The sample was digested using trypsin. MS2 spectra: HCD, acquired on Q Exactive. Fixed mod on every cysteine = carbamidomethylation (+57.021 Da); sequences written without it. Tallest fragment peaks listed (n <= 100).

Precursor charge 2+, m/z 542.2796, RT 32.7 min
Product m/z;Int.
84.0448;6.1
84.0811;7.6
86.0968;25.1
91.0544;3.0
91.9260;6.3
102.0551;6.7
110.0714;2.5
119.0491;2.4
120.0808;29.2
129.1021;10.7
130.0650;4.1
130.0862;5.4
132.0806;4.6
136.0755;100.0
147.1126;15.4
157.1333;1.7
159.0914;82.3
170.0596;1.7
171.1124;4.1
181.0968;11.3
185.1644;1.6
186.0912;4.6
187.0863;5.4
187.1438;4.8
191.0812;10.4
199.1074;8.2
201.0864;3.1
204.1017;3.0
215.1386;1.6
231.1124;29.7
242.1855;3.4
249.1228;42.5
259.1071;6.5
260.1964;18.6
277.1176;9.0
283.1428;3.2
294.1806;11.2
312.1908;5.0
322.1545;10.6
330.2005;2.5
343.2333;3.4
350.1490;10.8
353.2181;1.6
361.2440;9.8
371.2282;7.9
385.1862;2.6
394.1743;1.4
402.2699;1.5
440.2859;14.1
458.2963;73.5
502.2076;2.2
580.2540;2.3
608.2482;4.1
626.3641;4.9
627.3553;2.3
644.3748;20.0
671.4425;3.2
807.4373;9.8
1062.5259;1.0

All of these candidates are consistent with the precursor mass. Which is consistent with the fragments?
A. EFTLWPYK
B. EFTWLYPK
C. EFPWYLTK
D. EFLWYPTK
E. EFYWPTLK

E, namely EFYWPTLK. How many b and y ions match? 3 for A, 3 for B, 4 for C, 3 for D and 7 for E.

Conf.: 0.99
Marked peaks: 84.0448 [E-H2O immonium]; 84.0811 [K-NH3 immonium]; 86.0968 [L/I immonium]; 102.0551 [a1]; 120.0808 [F immonium]; 129.1021 [y1-H2O]; 130.0862 [y1-NH3]; 136.0755 [Y immonium]; 147.1126 [y1]; 159.0914 [W immonium]; 171.1124 [internal-PT-CO]; 181.0968 [internal-PT-H2O]; 187.1438 [internal-TL-CO]; 199.1074 [internal-PT]; 215.1386 [internal-TL]; 242.1855 [y2-H2O]; 249.1228 [a2]; 259.1071 [b2-H2O]; 260.1964 [y2]; 277.1176 [b2]; 294.1806 [internal-PTL-H2O]; 312.1908 [internal-PTL]; 322.1545 [internal-YW-CO]; 343.2333 [y3-H2O]; 350.1490 [internal-YW]; 361.2440 [y3]; 385.1862 [internal-WPT]; 440.2859 [y4-H2O]; 458.2963 [y4]; 608.2482 [b4-H2O]; 626.3641 [y5-H2O]; 644.3748 [y5]; 807.4373 [y6]